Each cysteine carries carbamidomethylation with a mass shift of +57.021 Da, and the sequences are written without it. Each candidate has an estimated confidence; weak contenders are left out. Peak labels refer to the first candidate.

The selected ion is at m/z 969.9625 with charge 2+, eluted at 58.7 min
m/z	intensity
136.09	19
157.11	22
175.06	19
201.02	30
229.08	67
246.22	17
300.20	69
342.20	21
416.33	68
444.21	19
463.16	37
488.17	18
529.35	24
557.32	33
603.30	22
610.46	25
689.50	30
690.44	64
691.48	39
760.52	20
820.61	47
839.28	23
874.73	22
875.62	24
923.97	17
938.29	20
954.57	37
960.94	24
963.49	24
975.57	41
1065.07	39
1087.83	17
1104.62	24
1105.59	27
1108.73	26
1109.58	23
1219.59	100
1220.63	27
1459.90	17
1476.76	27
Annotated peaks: 175.06 y1, 246.22 y2, 416.33 y4, 529.35 y5, 689.50 y6, 760.52 y7, 975.57 y9, 488.17 y9++, 1104.62 y10, 1219.59 y11, 610.46 y11++, 1476.76 y14, 820.61 y15++, 229.08 b2, 300.20 b3, 463.16 b4, 157.11 y1-H2O, 342.20 y3-NH3, 603.30 b6-H2O, 201.02 a2, 960.94 prec-H2O++, 136.09 Imm-Y, 1220.63 y11 iso1
Assignment: VEAYGTVDETNACIGLAR
Confidence: 0.99
Elemental formula: C81H131N23O30S; Precursor error: -2.5 ppm; Matched intensity: 63%; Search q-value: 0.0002; Source protein: Corrinoid adenosyltransferase (meaD, A0A2N9AUP8); Location: 32-49; Protein's organism: Methylorubrum extorquens; Order not shown by the fragments: V1-E2, G5-V7, T10-N11, G15-L16

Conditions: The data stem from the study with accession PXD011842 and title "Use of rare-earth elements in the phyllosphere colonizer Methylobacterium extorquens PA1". The sample under study is from Methylorubrum extorquens PA1. Conditions of this sample: strain: PA1; material: bacterial cells. The digestion used trypsin. Instrument: Orbitrap Fusion (fragmentation by HCD). Fragment m/z values are accurate only to about 0.5.